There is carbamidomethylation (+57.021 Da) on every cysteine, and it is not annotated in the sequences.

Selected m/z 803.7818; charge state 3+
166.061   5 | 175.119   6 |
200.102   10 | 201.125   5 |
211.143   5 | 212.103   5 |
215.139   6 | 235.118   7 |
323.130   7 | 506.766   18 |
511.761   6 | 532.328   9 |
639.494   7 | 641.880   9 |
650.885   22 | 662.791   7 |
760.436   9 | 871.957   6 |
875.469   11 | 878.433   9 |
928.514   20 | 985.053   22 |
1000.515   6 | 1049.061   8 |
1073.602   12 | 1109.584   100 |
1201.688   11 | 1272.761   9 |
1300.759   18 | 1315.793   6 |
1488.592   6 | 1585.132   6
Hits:
  AGALQLLLVGDKVPHDLDMLLR with a sodium ion in place of a proton (+21.982 Da) (unlocalised) 90%
Neutral mass: 2408.324 Da
Peak assignments: 175.12 y1 | 532.33 y4 | 760.44 y6 | 875.47 y7 | 506.77 y8 2+ | 1109.58 y9 | 871.96 y15 2+ | 928.51 y16 2+ | 985.05 y17 2+ | 1049.06 y18 2+ | 200.10 b3 | 1073.60 b11 | 1201.69 b12 | 1300.76 b13 | 650.89 b13 2+ | 641.88 b13-H2O 2+ | 1272.76 a13 | 235.12 int(PH) | 323.13 int(GD[+21.9819]K)

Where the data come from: The biological source of the sample is Homo sapiens. enzyme=trypsin. These spectra were measured on Q Exactive. Multiply charged fragments may be listed at their singly charged m/z, since the data were charge-deconvoluted.